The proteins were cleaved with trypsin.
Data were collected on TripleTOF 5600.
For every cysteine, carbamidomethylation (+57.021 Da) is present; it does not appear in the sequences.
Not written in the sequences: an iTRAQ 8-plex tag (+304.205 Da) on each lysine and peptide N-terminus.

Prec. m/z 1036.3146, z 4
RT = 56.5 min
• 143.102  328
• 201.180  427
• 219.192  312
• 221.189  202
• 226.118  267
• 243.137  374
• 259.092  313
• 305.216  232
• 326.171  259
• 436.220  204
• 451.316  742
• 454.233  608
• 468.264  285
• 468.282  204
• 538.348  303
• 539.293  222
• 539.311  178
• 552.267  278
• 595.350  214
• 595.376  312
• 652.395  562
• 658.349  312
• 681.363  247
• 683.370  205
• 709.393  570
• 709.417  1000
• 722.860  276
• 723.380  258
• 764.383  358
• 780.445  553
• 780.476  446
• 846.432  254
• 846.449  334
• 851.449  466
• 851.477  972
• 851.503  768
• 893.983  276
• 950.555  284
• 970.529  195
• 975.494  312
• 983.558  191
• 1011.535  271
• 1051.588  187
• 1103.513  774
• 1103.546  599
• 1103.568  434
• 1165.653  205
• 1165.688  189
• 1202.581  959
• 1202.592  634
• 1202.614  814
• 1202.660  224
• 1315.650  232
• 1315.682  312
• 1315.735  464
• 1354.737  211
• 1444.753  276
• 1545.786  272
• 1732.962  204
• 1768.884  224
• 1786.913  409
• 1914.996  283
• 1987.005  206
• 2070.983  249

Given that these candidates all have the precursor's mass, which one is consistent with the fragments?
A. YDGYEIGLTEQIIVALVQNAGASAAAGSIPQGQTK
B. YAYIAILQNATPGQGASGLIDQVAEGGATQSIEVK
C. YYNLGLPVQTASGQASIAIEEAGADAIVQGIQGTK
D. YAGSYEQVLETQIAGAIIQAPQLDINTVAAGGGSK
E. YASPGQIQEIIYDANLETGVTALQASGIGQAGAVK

D, namely YAGSYEQVLETQIAGAIIQAPQLDINTVAAGGGSK. Looking at matched b and y ions, we get 2 for A, 3 for B, 2 for C, 21 for D and 3 for E.

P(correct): 99%
Assigned peaks:
- 709.417: y(5)+
- 851.477: y(7)+
- 451.316: y(1)+
- 1202.592: b(8)+
- 454.233: int PQLD
- 1103.546: b(7)+
- 652.395: y(4)+
- 780.445: y(6)+
- 1786.913: b(13)+
- 1315.682: b(9)+
- 595.376: y(3)+
- 538.348: y(2)+
- 950.555: y(8)+
- 1914.996: b(15)+
- 1444.753: b(10)+
- 1545.786: b(11)+
- 846.432: b(5)+
- 681.363: int PQLDIN
- 1768.884: b(13)-H2O+
- 683.370: b(4)+
- 1165.653: y(10)+
- 468.282: b(1)+
- 1051.588: y(9)+
- 539.311: b(2)+